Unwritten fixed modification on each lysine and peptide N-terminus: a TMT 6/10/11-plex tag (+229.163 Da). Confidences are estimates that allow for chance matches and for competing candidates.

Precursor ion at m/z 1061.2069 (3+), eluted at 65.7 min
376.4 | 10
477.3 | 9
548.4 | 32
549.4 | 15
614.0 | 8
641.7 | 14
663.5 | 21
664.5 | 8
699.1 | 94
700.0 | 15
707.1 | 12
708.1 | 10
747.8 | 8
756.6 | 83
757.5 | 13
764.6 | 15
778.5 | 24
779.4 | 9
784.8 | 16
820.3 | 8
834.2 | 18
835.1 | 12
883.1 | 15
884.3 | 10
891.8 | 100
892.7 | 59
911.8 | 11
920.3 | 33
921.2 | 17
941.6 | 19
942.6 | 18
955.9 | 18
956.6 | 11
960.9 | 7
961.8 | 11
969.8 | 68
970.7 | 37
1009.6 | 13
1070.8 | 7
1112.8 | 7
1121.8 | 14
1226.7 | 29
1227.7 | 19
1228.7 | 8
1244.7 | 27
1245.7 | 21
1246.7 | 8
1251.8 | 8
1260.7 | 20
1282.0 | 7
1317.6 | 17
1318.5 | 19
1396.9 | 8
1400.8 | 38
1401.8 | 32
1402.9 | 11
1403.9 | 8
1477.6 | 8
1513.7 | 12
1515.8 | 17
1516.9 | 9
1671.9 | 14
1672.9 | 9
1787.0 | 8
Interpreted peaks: b12 2+ at 891.8, b8 2+ at 699.1, b14 2+ at 969.8, y10 at 1400.8, b13 2+ at 920.3, y3 at 548.4, y10 isotope at 1401.8, y8-H2O at 1226.7, y8 at 1244.7, y5 at 778.5, y8 isotope at 1245.7, y4 at 663.5, y6 at 941.6, y8-H2O isotope at 1227.7, b11 2+ at 834.2, b19 2+ at 1317.6, y11 at 1515.8, b10 2+ at 784.8, y3 isotope at 549.4, y13 at 1671.9, b7 2+ at 641.7, y1 at 376.4, y11 isotope at 1516.9, y13 isotope at 1672.9, y5 isotope at 779.4, y2 at 477.3, y4 isotope at 664.5, b8 at 1396.9, b15 2+ at 1070.8, b16-NH3 2+ at 1112.8, b7 at 1282.0
What it could be:
* AFKQYANDNGVDGVW[+15.9949]TYDDATK	90%
Mods: oxidation on W15
Theoretical neutral mass: 3180.5972 Da
Error: +0.5 ppm
Matched intensity: 58%
Bonds covered: 15 of 21
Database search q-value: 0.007
Protein match: Immunoglobulin G-binding protein G (spg, P06654)
Location: 325-346
Protein's organism: Streptococcus sp.
Measured neutral mass: 3180.599 Da

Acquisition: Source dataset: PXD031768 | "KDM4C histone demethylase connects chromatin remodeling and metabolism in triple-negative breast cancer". The sample material stems from Homo sapiens. Sample details: extract: KDM4C chromatin immunoprecipitation (RIME). Proteins were proteolysed with trypsin. MS/MS on LTQ Orbitrap Velos, fragmentation by CID. Fragment tolerance: 0.5 m/z.